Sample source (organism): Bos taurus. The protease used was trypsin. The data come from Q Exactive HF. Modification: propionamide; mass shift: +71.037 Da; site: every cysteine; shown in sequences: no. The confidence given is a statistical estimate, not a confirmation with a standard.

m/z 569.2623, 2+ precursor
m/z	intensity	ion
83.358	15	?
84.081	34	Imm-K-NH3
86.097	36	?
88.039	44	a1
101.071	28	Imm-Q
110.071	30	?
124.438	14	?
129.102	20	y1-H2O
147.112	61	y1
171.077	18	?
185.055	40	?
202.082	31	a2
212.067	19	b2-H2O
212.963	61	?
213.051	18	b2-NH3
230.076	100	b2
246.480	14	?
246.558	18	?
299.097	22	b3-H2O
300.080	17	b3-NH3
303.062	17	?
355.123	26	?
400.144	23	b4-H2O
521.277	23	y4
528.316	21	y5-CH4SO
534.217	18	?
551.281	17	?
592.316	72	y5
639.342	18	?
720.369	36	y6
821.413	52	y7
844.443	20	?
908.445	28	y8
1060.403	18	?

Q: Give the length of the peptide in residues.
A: The peptide has 10 residues.

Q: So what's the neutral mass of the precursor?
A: 1136.510 Da, calculated as (m/z − 1.00728) × 2.

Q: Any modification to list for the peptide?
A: Yes, it has oxidation on M7.

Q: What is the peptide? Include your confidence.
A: DNSTQAM(+15.99)QVK
Match probability: 99%
Next best: none

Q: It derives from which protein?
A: Leucine-rich PPR motif-containing protein, mitochondrial (LRPPRC, A0AAA9SR44), residues 1091 to 1100.

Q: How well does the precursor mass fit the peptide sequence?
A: The m/z calculates to 569.2639, so the error is -2.8 ppm.